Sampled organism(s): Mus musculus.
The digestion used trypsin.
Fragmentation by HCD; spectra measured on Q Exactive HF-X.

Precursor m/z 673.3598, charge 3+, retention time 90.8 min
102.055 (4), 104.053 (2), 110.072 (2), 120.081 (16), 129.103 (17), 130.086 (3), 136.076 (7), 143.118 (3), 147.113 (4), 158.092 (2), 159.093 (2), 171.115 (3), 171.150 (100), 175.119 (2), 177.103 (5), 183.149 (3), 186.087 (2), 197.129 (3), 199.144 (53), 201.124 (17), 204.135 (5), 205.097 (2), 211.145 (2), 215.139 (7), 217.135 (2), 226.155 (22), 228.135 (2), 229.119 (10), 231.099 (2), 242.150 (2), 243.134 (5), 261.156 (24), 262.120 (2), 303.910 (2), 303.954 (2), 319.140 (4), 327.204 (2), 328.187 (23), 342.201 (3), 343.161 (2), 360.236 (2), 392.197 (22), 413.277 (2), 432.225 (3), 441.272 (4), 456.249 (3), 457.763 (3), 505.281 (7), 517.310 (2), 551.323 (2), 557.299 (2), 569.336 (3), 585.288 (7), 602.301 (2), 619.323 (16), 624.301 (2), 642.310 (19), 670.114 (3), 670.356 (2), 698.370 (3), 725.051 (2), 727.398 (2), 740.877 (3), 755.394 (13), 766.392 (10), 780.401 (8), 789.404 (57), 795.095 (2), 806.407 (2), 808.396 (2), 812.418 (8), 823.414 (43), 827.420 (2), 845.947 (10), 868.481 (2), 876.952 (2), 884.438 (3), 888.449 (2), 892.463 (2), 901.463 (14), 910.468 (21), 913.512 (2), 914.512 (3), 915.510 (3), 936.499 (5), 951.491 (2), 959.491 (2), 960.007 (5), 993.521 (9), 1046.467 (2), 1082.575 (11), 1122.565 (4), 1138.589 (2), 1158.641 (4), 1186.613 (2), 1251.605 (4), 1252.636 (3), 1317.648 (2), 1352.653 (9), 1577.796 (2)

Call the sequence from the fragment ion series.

The precursor at m/z 673.3598 with charge 3+ has a neutral mass of 2017.058 Da.

y ladder, read from the C-terminal end, beginning with water plus a proton (19.018):
y1 147.113: +128.095 = K
y2 204.135: +57.022 = G
y3 261.156: +57.021 = G
y4 392.197: +131.041 = M
y5 505.281: +113.084 = L/I
y6 619.323: +114.042 = N
y7 766.392: +147.069 = F
y8 823.414: +57.022 = G
y9 936.499: +113.085 = L/I
y10 993.521: +57.022 = G
y11 1122.565: +129.044 = E
y12 1251.605: +129.040 = E
y13 1352.653: +101.048 = T
y15 1577.796: +225.143 = possibly K + P (order not shown)
End of the y ladder to MH+: 440.27 = a gap (residues unknown)

b ladder, read from the N-terminal end, beginning with a proton (1.007):
b2 199.144: +198.137 = a gap consistent with V + V
b3 328.187: +129.043 = E
b4 441.272: +113.085 = L/I
b(n) 1082.575: +641.303 = a gap (residues unknown)

That gives {198.137}EL{225.143}TEEGLGFNLMGGK; these steps do not settle the rest. Each L may be isoleucine.

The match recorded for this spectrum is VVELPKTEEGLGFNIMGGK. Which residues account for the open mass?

- VV: calculated 198.137, observed 198.137
- PK: calculated 225.148, observed 225.143
Its calculated mass is 2017.055 Da, and the precursor gives 2017.058.

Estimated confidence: 99%
Ion assignments:
a2	171.150
y15^2	789.404
b2	199.144
y8	823.414
y3	261.156
b3	328.187
y4	392.197
int. PK	226.155
y17^2	910.468
int. PKTEEG	642.310
y1-H2O	129.103
int. VE-CO	201.124
y6	619.323
imm F	120.081
y17-H2O^2	901.463
b10	1082.575
int. VE	229.119
y7	766.392
y16^2	845.947
y13	1352.653
y10	993.521
y15-H2O^2	780.401
int. PKTEE	585.288
int. EL-CO	215.139
y5	505.281
y9	936.499
y2	204.135
y18^2	960.007
int. EL	243.134
int. GF-CO	177.103
y11	1122.565
y1	147.113
y12	1251.605
b4	441.272
int. GFN	319.140
imm E	102.055
int. PKTE	456.249
int. VEL	342.201
int. LP-CO	183.149
y14^2	740.877
y1-NH3	130.086
int. LGFN	432.225
int. LP	211.145
int. PKT	327.204
int. FN	262.120
int. NI	228.135
y6-NH3	602.301
a4	413.277
int. GF	205.097
int. TE	231.099
y15	1577.796
y18-NH3^2	951.491
imm M	104.053